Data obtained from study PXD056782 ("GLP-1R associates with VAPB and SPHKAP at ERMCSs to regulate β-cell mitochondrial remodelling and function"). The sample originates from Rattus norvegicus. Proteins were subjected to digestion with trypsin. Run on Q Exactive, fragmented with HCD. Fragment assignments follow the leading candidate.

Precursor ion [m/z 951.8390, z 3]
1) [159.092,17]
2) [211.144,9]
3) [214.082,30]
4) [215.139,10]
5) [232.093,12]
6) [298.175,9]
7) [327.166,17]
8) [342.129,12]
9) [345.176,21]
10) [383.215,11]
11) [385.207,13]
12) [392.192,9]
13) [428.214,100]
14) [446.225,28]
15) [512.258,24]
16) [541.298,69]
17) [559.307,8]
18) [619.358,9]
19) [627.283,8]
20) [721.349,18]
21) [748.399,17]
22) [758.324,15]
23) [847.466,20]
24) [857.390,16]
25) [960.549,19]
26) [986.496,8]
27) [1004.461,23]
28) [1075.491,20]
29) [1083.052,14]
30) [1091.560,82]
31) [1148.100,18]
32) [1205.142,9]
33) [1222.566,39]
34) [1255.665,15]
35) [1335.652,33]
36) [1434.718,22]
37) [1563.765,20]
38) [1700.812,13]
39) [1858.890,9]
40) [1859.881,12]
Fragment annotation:
428.214,b4-H2O+
1091.560,y19++
541.298,b5-H2O+
1222.566,y10+
1335.652,y11+
214.082,b2-H2O+
446.225,b4+
512.258,y4+
1004.461,y8+
1434.718,y12+
345.176,b3+
1075.491,y9+
1563.765,y13+
1148.100,y20++
327.166,b3-H2O+
857.390,y7+
758.324,y6+
1083.052,y19-NH3++
1700.812,y14+
1859.881,y16+ isotope
232.093,b2+
383.215,y3+
215.139,internal TL
211.144,internal IP
619.358,internal PLLGTH
1858.890,y16+
986.496,y17++
627.283,y5+
559.307,b5+
Match: (carb)-STLTLIPLLGTHEVIFAFVMDEHAR
Conf.: 90%
Elemental formula: C130H205N33O37S; Calculated monoisotopic mass: 2852.4895 Da; Mass error: +2.0 ppm; Cleavages seen: 19 of 24; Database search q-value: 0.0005